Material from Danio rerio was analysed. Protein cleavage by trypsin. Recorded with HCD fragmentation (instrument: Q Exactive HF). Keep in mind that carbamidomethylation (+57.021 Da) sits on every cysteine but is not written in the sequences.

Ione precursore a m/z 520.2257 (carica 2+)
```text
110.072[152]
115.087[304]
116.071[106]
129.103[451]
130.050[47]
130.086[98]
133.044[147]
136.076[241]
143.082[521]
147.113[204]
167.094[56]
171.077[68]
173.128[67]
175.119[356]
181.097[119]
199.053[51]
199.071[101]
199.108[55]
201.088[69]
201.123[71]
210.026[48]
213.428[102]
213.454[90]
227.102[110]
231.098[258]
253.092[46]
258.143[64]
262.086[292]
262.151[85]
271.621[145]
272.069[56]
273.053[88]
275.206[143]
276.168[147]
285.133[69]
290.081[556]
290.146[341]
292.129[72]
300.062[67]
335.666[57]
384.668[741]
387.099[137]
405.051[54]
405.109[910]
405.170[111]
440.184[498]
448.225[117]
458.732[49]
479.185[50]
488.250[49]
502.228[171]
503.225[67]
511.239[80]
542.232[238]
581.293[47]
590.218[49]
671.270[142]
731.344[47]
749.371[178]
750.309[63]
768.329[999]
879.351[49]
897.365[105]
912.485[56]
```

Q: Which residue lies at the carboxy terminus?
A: Residue: arginine (R).

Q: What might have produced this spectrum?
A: AAEPEHDDR (99%)

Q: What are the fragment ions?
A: 110.072 immonium H, 115.087 a2, 143.082 b2, 175.119 y1, 199.108 internal EP-CO, 201.088 internal AE, 227.102 internal EP, 253.092 internal HD, 271.621 y4++, 290.146 y2, 384.668 y6++, 405.170 y3, 440.184 y7-H2O++, 542.232 y4, 671.270 y5, 750.309 b7, 768.329 y6, 879.351 y7-H2O, 897.365 y7

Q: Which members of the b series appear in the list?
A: b2 and b7.